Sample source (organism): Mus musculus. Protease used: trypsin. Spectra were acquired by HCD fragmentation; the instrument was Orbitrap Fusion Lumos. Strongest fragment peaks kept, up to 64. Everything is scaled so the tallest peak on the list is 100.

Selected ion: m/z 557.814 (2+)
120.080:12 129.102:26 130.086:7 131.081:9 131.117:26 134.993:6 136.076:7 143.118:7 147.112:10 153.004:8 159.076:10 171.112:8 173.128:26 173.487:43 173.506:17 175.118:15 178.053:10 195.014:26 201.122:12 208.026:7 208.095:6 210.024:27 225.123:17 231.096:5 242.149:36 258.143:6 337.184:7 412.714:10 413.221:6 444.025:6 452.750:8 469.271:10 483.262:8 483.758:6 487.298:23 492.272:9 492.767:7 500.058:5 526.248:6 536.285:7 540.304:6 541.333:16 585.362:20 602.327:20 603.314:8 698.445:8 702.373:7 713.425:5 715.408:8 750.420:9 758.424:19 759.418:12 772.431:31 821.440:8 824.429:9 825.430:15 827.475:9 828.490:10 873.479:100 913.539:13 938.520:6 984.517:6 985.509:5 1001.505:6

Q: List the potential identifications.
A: LQTGLDVNVR, secure, 99%

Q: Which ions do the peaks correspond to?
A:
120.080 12 unassigned
129.102 26 unassigned
130.086 7 unassigned
131.081 9 unassigned
131.117 26 unassigned
134.993 6 unassigned
136.076 7 unassigned
143.118 7 unassigned
147.112 10 unassigned
153.004 8 unassigned
159.076 10 unassigned
171.112 8 unassigned
173.128 26 unassigned
173.487 43 unassigned
173.506 17 unassigned
175.118 15 y1
178.053 10 unassigned
195.014 26 unassigned
201.122 12 unassigned
208.026 7 unassigned
208.095 6 unassigned
210.024 27 unassigned
225.123 17 b2-NH3
231.096 5 unassigned
242.149 36 b2
258.143 6 unassigned
337.184 7 unassigned
412.714 10 unassigned
413.221 6 unassigned
444.025 6 unassigned
452.750 8 unassigned
469.271 10 unassigned
483.262 8 unassigned
483.758 6 unassigned
487.298 23 y4
492.272 9 y9-H2O++
492.767 7 unassigned
500.058 5 unassigned
526.248 6 unassigned
536.285 7 unassigned
540.304 6 unassigned
541.333 16 unassigned
585.362 20 unassigned
602.327 20 y5
603.314 8 unassigned
698.445 8 unassigned
702.373 7 unassigned
713.425 5 unassigned
715.408 8 y6
750.420 9 unassigned
758.424 19 unassigned
759.418 12 unassigned
772.431 31 y7
821.440 8 unassigned
824.429 9 unassigned
825.430 15 unassigned
827.475 9 unassigned
828.490 10 unassigned
873.479 100 y8
913.539 13 unassigned
938.520 6 unassigned
984.517 6 y9-NH3
985.509 5 unassigned
1001.505 6 unassigned

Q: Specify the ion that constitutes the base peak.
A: m/z 873.479 is labelled y8, which refers to the last 8 residues (TGLDVNVR), charge 1+.

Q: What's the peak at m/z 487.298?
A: The peak at m/z 487.298 is y4: the last 4 residues (VNVR), charge 1+.